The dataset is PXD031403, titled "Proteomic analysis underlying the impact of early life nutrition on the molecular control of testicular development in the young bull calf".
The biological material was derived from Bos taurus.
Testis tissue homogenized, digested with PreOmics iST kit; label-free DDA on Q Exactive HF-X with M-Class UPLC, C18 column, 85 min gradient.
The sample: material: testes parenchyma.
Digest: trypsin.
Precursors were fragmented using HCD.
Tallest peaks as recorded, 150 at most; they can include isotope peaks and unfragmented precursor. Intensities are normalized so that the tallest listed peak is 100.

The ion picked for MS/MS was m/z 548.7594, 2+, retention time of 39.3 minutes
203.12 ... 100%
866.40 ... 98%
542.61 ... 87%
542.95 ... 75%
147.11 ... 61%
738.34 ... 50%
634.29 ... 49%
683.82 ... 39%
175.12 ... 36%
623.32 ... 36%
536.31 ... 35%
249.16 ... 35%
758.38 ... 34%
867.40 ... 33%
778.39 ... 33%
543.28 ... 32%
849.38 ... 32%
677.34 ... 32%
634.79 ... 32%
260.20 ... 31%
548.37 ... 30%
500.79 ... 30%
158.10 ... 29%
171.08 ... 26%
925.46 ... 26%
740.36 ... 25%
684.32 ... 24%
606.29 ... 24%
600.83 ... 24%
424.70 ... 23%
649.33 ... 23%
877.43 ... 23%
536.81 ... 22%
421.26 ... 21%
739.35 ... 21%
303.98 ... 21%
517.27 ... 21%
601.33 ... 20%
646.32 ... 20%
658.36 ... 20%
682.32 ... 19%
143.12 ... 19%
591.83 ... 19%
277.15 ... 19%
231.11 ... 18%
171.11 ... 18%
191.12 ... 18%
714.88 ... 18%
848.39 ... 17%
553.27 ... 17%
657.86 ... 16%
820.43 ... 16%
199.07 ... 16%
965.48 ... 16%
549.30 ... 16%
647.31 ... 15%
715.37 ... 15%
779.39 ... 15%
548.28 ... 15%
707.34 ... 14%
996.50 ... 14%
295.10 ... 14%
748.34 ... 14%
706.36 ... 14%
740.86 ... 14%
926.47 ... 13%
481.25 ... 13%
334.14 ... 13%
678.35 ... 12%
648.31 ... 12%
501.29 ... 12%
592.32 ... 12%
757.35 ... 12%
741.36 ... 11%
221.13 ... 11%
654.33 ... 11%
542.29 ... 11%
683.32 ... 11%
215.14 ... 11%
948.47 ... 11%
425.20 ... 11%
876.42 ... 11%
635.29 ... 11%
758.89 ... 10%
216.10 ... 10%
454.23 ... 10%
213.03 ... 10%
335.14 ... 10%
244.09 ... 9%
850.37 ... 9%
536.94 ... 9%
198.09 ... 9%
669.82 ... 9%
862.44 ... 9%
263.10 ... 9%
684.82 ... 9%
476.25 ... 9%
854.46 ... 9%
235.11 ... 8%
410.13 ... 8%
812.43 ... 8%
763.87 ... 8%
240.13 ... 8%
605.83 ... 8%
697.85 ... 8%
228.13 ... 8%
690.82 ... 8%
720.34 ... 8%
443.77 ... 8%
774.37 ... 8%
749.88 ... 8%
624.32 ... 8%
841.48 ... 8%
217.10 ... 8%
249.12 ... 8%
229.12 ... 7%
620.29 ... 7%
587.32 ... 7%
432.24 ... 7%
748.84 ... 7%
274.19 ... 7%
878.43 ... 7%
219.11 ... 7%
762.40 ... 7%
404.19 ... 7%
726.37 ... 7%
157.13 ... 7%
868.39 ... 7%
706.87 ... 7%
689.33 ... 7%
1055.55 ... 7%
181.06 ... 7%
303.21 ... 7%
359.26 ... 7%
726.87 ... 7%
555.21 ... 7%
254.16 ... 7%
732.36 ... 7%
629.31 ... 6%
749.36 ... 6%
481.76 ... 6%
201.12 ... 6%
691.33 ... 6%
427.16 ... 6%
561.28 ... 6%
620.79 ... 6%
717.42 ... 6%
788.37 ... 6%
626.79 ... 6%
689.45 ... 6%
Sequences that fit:
- MVQDSDFVR, probability 0.99
Modifications: none; Elemental formula: C46H73N13O16S; Theoretical neutral mass: 1095.5019 Da; Cleavages seen: 7 of 8; Observed mass: 1095.504 Da
Fragment matches: 175.12 [y1]; 203.12 [a2]; 231.11 [b2]; 274.19 [y2]; 421.26 [y3]; 424.70 [y7-H2O 2+]; 425.20 [y7-H2O 2+ iso1]; 606.29 [y5-NH3]; 623.32 [y5]; 624.32 [y5 iso1]; 720.34 [y6-H2O]; 738.34 [y6]; 739.35 [y6 iso1]; 848.39 [y7-H2O]; 849.38 [y7-NH3]; 850.37 [y7-NH3 iso1]; 866.40 [y7]; 867.40 [y7 iso1]; 965.48 [y8]